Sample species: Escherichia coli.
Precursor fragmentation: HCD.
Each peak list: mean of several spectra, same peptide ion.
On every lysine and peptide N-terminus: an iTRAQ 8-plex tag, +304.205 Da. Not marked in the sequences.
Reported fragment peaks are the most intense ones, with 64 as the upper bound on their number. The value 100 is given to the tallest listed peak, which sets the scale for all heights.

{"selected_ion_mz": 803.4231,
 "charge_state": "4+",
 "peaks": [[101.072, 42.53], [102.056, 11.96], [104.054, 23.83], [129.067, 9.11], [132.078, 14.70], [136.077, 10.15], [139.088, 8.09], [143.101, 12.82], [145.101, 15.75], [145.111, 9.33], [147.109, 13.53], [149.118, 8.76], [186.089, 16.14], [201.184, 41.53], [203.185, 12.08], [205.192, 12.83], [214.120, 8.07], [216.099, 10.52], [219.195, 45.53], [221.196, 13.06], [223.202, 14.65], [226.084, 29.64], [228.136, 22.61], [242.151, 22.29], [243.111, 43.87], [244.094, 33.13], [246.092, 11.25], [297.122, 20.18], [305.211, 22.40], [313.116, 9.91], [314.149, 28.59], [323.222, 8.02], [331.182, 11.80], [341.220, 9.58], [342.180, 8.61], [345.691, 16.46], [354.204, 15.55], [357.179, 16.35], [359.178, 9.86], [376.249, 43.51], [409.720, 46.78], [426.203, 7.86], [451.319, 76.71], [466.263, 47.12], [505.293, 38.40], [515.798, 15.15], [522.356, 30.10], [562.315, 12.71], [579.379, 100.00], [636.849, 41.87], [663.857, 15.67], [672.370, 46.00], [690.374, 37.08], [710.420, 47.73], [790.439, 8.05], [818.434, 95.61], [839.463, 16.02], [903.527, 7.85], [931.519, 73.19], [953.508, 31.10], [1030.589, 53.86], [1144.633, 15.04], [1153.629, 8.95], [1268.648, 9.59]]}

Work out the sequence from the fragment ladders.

The precursor sits at m/z 803.4231 with charge 4+, so the neutral mass is 3209.663 Da.

The y-ion series, read from the C-terminus, with a start of 19.018 (water plus a proton):
y1 451.319: +432.301 = K(+304.21)
y2 522.356: +71.037 = A
y3 579.379: +57.023 = G
y4 710.420: +131.041 = M
y5 839.463: +129.043 = E
y6 953.508: +114.045 = N
y8 1153.629: +200.121 = tentatively L/I + S, or T + V, order unknown
y9 1268.648: +115.019 = D
Subtract the last y ion from the whole peptide (MH+): 1942.02 = an unread stretch

b ions read from the N-terminal end; the starting point is a proton (1.007):
b1 376.249: +375.242 = A with the terminal +304.21
b2 505.293: +129.044 = E
b3 562.315: +57.022 = G
b4 690.374: +128.059 = Q
b5 818.434: +128.060 = Q
b6 931.519: +113.085 = L/I
b7 1030.589: +99.070 = V
b8 1144.633: +114.044 = N

Between the cleavages of b 1144.633 and y 1268.648, by the precursor mass: 798.40 = an unread stretch

These singly charged ions give only part of the sequence: AEGQQLVN[798.40 Da]D[200.121 Da]NEMGAK. L is written for L/I.

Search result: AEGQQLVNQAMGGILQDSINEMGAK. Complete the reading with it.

- QAMGGILQ: calculated 798.406, observed 798.40
- SI: calculated 200.116, observed 200.121
The whole peptide comes to 3209.663 Da, against 3209.663 measured.

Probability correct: 0.99
Assigned peaks:
y1 451.32
y2 522.36
y3 579.38
y4 710.42
y5 839.46
y6 953.51
y8 1153.63
y9 1268.65
b1 376.25
b2 505.29
b3 562.32
b4 690.37
b5 818.43
b6 931.52
b7 1030.59
b8 1144.63
b4-H2O 672.37
a5 790.44
a6 903.53
internal-GA 129.07
internal-GQ 186.09
internal-VN 214.12
internal-QD-CO 216.10
internal-IN 228.14
internal-QL 242.15
internal-NQ 243.11
internal-QD 244.09
internal-MGG 246.09
internal-GQQ 314.15
internal-QLV 341.22
internal-VNQ 342.18
internal-LQD 357.18
internal-MGGI 359.18
immonium Q 101.07
immonium E 102.06
immonium M 104.05
tag ion 305.21